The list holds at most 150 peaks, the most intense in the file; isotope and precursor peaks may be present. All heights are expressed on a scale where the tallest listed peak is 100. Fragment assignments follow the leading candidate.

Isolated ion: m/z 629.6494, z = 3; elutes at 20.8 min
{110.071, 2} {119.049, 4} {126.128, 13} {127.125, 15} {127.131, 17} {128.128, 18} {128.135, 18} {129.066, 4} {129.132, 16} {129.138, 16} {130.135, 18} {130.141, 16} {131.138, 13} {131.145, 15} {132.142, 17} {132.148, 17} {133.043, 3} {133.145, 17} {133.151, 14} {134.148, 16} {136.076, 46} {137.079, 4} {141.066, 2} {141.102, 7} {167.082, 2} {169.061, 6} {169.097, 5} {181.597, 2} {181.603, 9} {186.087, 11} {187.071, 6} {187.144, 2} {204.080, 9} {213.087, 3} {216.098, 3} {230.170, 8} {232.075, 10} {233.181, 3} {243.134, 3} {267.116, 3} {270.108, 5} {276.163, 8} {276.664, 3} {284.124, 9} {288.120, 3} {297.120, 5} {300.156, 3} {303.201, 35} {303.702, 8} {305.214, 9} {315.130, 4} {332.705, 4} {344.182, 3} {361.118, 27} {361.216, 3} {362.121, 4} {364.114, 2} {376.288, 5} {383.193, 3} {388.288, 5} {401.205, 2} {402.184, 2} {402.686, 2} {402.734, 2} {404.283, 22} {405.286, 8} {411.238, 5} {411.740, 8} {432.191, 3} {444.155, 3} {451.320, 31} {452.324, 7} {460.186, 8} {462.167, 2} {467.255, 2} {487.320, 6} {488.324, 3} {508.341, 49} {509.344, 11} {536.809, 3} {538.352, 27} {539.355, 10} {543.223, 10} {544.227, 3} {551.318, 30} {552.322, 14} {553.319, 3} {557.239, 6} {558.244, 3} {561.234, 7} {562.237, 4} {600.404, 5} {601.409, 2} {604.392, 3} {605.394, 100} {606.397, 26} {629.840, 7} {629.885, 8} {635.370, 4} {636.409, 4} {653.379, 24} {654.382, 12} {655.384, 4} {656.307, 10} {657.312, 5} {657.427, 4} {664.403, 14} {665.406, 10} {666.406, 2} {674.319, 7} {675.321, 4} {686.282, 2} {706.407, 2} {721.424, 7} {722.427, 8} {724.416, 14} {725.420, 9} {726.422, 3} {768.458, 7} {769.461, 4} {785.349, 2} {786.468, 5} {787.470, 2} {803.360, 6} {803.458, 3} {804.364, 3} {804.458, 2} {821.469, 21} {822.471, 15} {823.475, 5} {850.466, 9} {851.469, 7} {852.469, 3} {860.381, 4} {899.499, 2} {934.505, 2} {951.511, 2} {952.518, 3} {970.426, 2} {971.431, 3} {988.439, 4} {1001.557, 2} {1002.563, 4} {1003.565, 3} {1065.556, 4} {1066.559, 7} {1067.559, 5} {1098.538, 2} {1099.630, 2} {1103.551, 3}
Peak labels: reporter ion at 126.128, reporter ion at 127.125, reporter ion at 127.131, reporter ion at 128.128, reporter ion at 128.135, reporter ion at 129.132, reporter ion at 129.138, reporter ion at 130.135, reporter ion at 130.141, reporter ion at 131.138, reporter ion at 131.145, reporter ion at 132.142, reporter ion at 132.148, immonium C(cam) at 133.043, reporter ion at 133.145, reporter ion at 133.151, reporter ion at 134.148, immonium Y at 136.076, immonium Y isotope at 137.079, int(EG-H2O) at 169.061, int(GQ) at 186.087, int(EG) at 187.071, a2 at 204.080, b2 at 232.075, int(LE) at 243.134, int(EGQ-H2O) at 297.120, int(AEV) at 300.156, y3^2+ at 303.201, y3^2+ isotope at 303.702, intact tag at 305.214, int(EGQ) at 315.130, int(TLE) at 344.182, b3 at 361.118, b3 isotope at 362.121, int(AEVT) at 401.205, a4 at 432.191, y1 at 451.320, y1 isotope at 452.324, b4 at 460.186, y2 at 508.341, y2 isotope at 509.344, b5-H2O at 543.223, b5-H2O isotope at 544.227, b5 at 561.234, b5 isotope at 562.237, y3 at 605.394, y3 isotope at 606.397, b6-H2O at 656.307, b6-H2O isotope at 657.312, b6 at 674.319, b6 isotope at 675.321, y4 at 768.458, y4 isotope at 769.461, b7-H2O at 785.349, b7 at 803.360, b7 isotope at 804.364, b8 at 860.381, y5 at 899.499, b9-H2O at 970.426, b9-H2O isotope at 971.431, b9 at 988.439
Top candidate: C(+57.02)AEVTLEGQMYPGK(+304.21)
Confidence in the match: high, 99%
Modified residues: carbamidomethylation on C1 and a TMTpro tag on K14 | Precursor error: +1.3 ppm | Share of listed intensity explained: 59% | Bonds covered: 12 of 13 | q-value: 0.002 | Order not shown by the fragments: C1-A2

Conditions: The biological material was derived from Mus musculus. Proteolysis was carried out with trypsin. Data were collected with HCD fragmentation on Orbitrap Eclipse.